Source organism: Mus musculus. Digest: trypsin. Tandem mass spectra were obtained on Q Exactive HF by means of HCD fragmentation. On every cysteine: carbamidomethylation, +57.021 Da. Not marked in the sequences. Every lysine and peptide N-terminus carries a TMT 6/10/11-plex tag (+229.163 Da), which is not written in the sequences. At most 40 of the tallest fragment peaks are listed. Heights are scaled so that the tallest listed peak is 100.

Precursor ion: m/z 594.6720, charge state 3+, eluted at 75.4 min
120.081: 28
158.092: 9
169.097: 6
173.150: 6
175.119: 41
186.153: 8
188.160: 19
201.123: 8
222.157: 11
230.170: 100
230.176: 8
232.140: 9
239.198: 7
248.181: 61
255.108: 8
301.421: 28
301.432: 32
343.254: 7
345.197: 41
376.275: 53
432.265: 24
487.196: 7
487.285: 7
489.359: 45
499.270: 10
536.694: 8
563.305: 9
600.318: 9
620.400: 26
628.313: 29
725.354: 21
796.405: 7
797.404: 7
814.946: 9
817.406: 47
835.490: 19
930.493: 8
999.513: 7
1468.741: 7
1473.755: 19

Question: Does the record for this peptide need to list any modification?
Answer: No modification to report.

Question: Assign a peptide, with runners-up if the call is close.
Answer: TTMRDLSQMLK
Chance of being right: 99%
Alternative assignments: nothing close

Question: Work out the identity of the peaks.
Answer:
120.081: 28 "n/a"
158.092: 9 "n/a"
169.097: 6 "n/a"
173.150: 6 "n/a"
175.119: 41 "n/a"
186.153: 8 "n/a"
188.160: 19 "n/a"
201.123: 8 "n/a"
222.157: 11 "n/a"
230.170: 100 "whole tag"
230.176: 8 "n/a"
232.140: 9 "n/a"
239.198: 7 "n/a"
248.181: 61 "n/a"
255.108: 8 "n/a"
301.421: 28 "n/a"
301.432: 32 "n/a"
343.254: 7 "n/a"
345.197: 41 "n/a"
376.275: 53 "y1"
432.265: 24 "b2"
487.196: 7 "n/a"
487.285: 7 "n/a"
489.359: 45 "y2"
499.270: 10 "n/a"
536.694: 8 "n/a"
563.305: 9 "b3"
600.318: 9 "n/a"
620.400: 26 "y3"
628.313: 29 "n/a"
725.354: 21 "n/a"
796.405: 7 "n/a"
797.404: 7 "n/a"
814.946: 9 "n/a"
817.406: 47 "b5-17"
835.490: 19 "y5"
930.493: 8 "b6-17"
999.513: 7 "n/a"
1468.741: 7 "n/a"
1473.755: 19 "n/a"

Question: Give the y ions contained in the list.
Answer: y1, y2, y3 and y5.

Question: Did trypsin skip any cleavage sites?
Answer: 1 skipped, after R4.